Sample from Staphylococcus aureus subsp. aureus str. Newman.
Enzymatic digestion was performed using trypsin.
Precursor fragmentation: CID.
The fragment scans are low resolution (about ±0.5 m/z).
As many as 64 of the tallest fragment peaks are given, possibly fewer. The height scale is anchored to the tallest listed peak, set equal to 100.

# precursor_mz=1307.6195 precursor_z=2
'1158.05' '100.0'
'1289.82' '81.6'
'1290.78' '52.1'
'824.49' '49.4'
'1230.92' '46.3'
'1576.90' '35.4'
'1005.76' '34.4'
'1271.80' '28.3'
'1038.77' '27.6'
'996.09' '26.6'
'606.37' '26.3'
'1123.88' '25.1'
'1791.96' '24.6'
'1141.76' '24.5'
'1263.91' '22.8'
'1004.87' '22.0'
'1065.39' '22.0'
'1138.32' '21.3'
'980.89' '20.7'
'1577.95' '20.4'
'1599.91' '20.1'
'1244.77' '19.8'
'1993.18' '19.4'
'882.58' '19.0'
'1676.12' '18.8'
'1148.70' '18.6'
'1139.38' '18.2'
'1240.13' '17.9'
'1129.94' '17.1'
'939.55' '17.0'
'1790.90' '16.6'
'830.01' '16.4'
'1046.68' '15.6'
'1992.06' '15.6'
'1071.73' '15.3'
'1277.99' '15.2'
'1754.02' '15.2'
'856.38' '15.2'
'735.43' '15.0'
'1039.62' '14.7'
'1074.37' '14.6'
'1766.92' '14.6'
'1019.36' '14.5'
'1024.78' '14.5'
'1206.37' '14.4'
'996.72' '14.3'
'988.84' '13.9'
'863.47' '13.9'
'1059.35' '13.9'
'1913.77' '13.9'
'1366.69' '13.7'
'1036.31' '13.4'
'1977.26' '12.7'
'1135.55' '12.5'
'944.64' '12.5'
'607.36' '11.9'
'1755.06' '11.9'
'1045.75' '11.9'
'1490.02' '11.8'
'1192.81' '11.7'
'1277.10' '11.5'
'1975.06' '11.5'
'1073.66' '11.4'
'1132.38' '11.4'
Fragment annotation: y7 = 824.49, y8 +D = 939.55, y9 +V = 1038.77, y15 = 1754.02, y19++ = 1073.66, y21++ +PA = 1158.05, b5 = 606.37, b11 = 1289.82, b14 +ATD = 1576.90, b15 +V = 1676.12, b16 +D = 1790.90, b18++ +WA = 1024.78, b20++ +NI = 1138.32, b22++ +NA = 1230.92, y14-NH3 = 1599.91, y18-NH3 = 1992.06, b11-H2O = 1271.80, b5 isotope = 607.36, y9 isotope = 1039.62, b11 isotope = 1290.78, b14 isotope = 1577.95, y15 isotope = 1755.06, y18-NH3 isotope = 1993.18
Suggested sequence: WNPAHPGTHQYATDVDWANINAK[Label:13C(6)15N(2)]
Estimated confidence: very strong, 99%
Other possibilities: none found
PTMs: a heavy SILAC label on K23; Precursor error: +0.2 ppm; Share of listed intensity explained: 50%; Observed mass: 2613.224 Da; Residues whose order the peaks leave open: W1-N2, P3-A4, P6-T8, H9-Y11, A12-D14, W17-A18, N19-I20, N21-A22